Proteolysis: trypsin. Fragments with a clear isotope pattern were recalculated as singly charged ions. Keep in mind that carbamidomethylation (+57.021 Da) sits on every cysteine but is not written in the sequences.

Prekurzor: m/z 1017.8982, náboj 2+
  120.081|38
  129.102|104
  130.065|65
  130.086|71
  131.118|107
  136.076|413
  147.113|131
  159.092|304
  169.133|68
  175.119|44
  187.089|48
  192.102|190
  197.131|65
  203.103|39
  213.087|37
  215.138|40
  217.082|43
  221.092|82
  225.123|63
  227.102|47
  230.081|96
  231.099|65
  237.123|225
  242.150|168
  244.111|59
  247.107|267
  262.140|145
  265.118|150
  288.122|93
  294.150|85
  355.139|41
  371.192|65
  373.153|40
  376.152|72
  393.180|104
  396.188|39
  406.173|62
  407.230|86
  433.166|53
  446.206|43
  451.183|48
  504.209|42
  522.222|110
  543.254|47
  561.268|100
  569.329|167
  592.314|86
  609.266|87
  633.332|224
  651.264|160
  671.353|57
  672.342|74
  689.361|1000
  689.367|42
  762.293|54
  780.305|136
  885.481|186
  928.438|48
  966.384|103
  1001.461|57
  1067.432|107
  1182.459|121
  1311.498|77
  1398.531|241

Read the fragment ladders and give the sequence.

Precursor neutral mass is 2033.782 Da (m/z 1017.8982, charge state 2+).

y series read C-terminus first; origin at water plus a proton (19.018):
y1 147.113: +128.095 = K
y2 262.140: +115.027 = D
y3 393.180: +131.040 = M
y4 522.222: +129.042 = E
y5 651.264: +129.042 = E
y6 780.305: +129.041 = E
y7 966.384: +186.079 = W
y8 1067.432: +101.048 = T
y9 1182.459: +115.027 = D
y10 1311.498: +129.039 = E
y11 1398.531: +87.033 = S
MH+ minus the last y ion: 636.26 = residues not identified by this step

b series | from N-terminus | start H+ (1.007):
b2 265.118: +264.111 = perhaps T + Y (order unknown)
b? 451.183: +186.065 = perhaps W, or A + D, or E + G (order unknown)

Between the cleavages of b 451.183 and y 1398.531, by the precursor mass: 186.08 = W

What the steps support is [gap 264.111][gap 186.065]WSEDTWEEEMDK; they leave the rest open.

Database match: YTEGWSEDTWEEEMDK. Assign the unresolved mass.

264.111 = YT (calculated 264.111)
186.065 = EG (calculated 186.064)
Peptide mass: 2033.784 Da (calculated).

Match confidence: almost certain
Peaks accounted for:
- 129.102: y1-H2O
- 130.086: y1-NH3
- 136.076: immonium Y
- 147.113: y1
- 159.092: immonium W
- 203.103: int TE-CO
- 213.087: int TE-H2O
- 217.082: int SE
- 231.099: int TE
- 237.123: a2
- 247.107: b2-H2O
- 262.140: y2
- 265.118: b2
- 355.139: int EGW-H2O
- 373.153: int EGW
- 376.152: b3-H2O
- 393.180: y3
- 433.166: b4-H2O
- 451.183: b4
- 504.209: y4-H2O
- 522.222: y4
- 651.264: y5
- 762.293: y6-H2O
- 780.305: y6
- 966.384: y7
- 1067.432: y8
- 1182.459: y9
- 1311.498: y10
- 1398.531: y11